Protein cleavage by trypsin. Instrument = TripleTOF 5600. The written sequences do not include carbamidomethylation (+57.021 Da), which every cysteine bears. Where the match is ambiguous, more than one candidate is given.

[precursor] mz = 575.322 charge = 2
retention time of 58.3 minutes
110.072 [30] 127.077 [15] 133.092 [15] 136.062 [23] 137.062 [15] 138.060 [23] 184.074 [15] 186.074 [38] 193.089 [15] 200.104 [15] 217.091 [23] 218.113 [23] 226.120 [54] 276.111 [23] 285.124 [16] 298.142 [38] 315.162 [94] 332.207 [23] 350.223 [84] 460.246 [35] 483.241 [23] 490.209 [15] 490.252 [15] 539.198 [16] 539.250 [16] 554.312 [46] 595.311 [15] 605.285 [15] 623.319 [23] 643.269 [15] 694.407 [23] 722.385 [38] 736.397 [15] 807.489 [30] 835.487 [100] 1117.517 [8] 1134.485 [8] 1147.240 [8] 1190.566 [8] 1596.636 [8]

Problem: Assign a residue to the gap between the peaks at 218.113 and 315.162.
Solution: They sit 97.049 apart, and that matches proline (P) (residue mass 97.053).

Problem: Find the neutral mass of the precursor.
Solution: 1148.629 Da. Working: subtract the proton mass 1.00728 from the m/z, then multiply by 2.

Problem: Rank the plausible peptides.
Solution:
1) VLHFGPAIPQA [0.98]

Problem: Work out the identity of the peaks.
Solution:
* 835.487 = b8
* 315.162 = y3
* 350.223 = b3
* 226.120 = int. PQ
* 554.312 = b5
* 298.142 = y3-NH3
* 722.385 = b7
* 110.072 = imm H
* 807.489 = a8
* 218.113 = y2
* 332.207 = b3-H2O
* 694.407 = a7
* 200.104 = y2-H2O